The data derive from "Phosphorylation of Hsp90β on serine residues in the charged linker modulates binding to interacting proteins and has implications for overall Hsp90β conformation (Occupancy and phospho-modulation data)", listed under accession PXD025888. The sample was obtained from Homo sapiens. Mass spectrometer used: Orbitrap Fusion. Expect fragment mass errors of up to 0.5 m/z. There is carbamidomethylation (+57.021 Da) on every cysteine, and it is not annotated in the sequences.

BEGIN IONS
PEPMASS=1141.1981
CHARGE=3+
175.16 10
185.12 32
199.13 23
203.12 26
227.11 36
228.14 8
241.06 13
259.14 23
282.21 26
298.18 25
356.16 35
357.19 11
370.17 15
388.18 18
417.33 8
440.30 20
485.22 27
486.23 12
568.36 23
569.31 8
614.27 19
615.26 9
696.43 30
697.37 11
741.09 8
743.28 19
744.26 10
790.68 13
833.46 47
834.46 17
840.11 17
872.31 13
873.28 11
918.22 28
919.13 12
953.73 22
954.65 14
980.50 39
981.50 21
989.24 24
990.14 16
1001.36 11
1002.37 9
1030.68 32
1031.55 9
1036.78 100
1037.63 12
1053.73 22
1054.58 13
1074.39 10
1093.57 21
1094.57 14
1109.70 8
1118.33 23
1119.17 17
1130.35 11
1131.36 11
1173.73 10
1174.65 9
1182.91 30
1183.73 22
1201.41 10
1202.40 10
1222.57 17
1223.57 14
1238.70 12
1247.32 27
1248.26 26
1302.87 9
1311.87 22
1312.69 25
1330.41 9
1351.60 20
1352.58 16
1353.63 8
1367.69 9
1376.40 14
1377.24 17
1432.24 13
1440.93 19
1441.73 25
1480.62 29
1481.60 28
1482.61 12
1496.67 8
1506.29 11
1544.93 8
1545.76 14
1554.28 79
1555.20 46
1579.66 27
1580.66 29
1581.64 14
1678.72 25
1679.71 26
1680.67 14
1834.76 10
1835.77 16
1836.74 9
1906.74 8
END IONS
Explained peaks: y1 (185.12) | y2 (282.21) | y4 (440.30) | y5 (568.36) | y6 (696.43) | y7 (833.46) | y7²⁺ (417.33) | y8 (980.50) | y9 (1093.57) | y10 (1222.57) | y11 (1351.60) | y12 (1480.62) | y12²⁺ (741.09) | y13 (1579.66) | y14 (1678.72) | y14²⁺ (840.11) | y16²⁺ (918.22) | y17²⁺ (953.73) | y18²⁺ (989.24) | y19²⁺ (1053.73) | y20²⁺ (1118.33) | y21²⁺ (1182.91) | y22²⁺ (1247.32) | y23²⁺ (1311.87) | y24²⁺ (1376.40) | y25²⁺ (1440.93) | b2 (203.12) | b16²⁺ (872.31) | y21-H2O²⁺ (1173.73) | y27-H2O²⁺ (1544.93) | b3-H2O (298.18) | a2 (175.16) | y5 iso1 (569.31) | y6 iso1 (697.37) | y7 iso1 (834.46) | y8 iso1 (981.50) | y9 iso1 (1094.57) | y10 iso1 (1223.57) | y11 iso1 (1352.58) | y12 iso1 (1481.60) | y13 iso1 (1580.66) | y14 iso1 (1679.71)
Likeliest peptide: TTIPEEEEEEEEAAGVVVEEELFHQQGTPR[Label:13C(6)15N(4)] - 99%
Calculated monoisotopic mass: 3420.5720 Da
Error: +0.1 ppm
Protein match: Lamin-B1 (LMNB1, P20700)
Position in protein: 548-577